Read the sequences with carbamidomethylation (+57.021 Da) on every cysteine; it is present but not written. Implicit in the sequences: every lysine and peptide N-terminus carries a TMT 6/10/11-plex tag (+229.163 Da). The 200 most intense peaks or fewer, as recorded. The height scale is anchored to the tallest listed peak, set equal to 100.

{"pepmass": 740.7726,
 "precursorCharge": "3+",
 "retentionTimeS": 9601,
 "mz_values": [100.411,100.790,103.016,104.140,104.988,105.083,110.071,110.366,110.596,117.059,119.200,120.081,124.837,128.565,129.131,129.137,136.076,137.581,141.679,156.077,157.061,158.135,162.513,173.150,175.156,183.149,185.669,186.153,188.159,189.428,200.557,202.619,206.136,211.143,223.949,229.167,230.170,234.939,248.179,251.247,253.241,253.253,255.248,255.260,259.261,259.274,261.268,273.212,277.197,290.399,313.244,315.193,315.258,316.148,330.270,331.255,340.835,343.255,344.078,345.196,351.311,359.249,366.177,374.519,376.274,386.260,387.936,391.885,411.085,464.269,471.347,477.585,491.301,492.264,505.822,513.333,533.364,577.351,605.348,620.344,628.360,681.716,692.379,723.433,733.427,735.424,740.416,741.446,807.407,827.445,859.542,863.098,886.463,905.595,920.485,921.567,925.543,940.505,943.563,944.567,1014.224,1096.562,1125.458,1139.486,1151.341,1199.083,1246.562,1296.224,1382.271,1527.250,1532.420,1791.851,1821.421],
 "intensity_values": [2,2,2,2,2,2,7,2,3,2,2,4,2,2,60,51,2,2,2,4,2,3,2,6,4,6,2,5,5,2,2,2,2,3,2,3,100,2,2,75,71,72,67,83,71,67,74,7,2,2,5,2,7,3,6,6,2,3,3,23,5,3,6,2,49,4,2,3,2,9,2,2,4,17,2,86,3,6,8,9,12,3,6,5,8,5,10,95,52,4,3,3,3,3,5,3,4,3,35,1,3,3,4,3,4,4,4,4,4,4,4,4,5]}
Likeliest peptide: DFISDIKPILEDK
Probability correct: 0.99
Mods: only the fixed ones
Calculated mass: 2219.3022 Da
Precursor error: -2.8 ppm
Share of listed intensity explained: 30%
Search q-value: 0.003
Taxon: Mytilus galloprovincialis
Specificity: one end was not made by the enzyme
Residues the ladder does not order: P8-I9
Fragment annotation: 230.17 is tag ion, 129.13 is tag reporter, 807.41 is b(5), 129.14 is tag reporter, 376.27 is y(1), 943.56 is y(6), 345.20 is b(1), 492.26 is b(2), 464.27 is a(2), 620.34 is y(3), 605.35 is b(3), 733.43 is y(4), 692.38 is b(4), 577.35 is a(3), 920.49 is b(6), 120.08 is Imm-F, 491.30 is y(2), 359.25 is y(1)-NH3, 944.57 is y(6) 13C

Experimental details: Sample from Mytilus galloprovincialis. Conditions of this sample: material: oocytes; multiplexed conditions: seawater control, DMSO 1.5 M, ethylene glycol 1.5 M, each cryoprotectant with flash freezing or monitored slow freezing; fraction: 5. For digestion, trypsin was used. The instrument in this experiment was LTQ Orbitrap Elite.